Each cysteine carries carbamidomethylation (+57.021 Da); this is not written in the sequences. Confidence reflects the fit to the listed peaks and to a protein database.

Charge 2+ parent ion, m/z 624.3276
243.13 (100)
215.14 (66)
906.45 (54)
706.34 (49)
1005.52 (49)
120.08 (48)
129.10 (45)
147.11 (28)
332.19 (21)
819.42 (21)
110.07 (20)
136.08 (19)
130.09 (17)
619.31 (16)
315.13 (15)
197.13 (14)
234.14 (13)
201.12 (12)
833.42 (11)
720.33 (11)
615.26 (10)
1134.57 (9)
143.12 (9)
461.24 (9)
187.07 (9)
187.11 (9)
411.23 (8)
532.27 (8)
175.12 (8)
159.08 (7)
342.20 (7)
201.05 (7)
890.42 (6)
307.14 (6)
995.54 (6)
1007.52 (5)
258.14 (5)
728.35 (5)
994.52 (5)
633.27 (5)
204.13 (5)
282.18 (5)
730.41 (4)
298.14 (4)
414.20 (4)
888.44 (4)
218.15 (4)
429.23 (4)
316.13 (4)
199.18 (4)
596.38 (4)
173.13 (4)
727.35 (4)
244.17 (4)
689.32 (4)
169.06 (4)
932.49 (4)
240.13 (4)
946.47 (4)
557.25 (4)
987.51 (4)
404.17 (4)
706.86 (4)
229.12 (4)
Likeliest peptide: IEVSLSSAEGQK
Estimated probability: 0.99
Modified residues: none
Molecular formula: C52H90N14O21
Calculated monoisotopic mass: 1246.6405 Da
Error: +0.1 ppm
Share of listed intensity explained: 67%
Bond coverage: 9 of 11
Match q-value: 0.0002
Protein match: Apolipophorin (GEV33_014302, A0A8J6LD42)
Neutral mass: 1246.641 Da
Residues whose order the peaks leave open: A8-E9, G10-Q11
What each peak is: y1-18 129.10, y1-17 130.09, y1 147.11, int. SA 159.08, int. EG-18 169.06, int. SL-28 173.13, int. EG 187.07, int. VS 187.11, int. SL 201.12, a2 215.14, int. EV 229.12, b2 243.13, y2-17 258.14, int. EGQ 315.13, y3 332.19, b3 342.20, b4-18 411.23, b4 429.23, y5 532.27, y6 619.31, y7-17 689.32, y7 706.34, y8 819.42, y9-18 888.44, y9 906.45, y10-18 987.51, y10 1005.52, y11 1134.57

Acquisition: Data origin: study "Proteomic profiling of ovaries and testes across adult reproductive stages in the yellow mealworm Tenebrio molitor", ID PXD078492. Source species: Tenebrio molitor. Protein digestion was performed with trypsin. The measurements used Q Exactive HF as the mass spectrometer and HCD for fragmentation.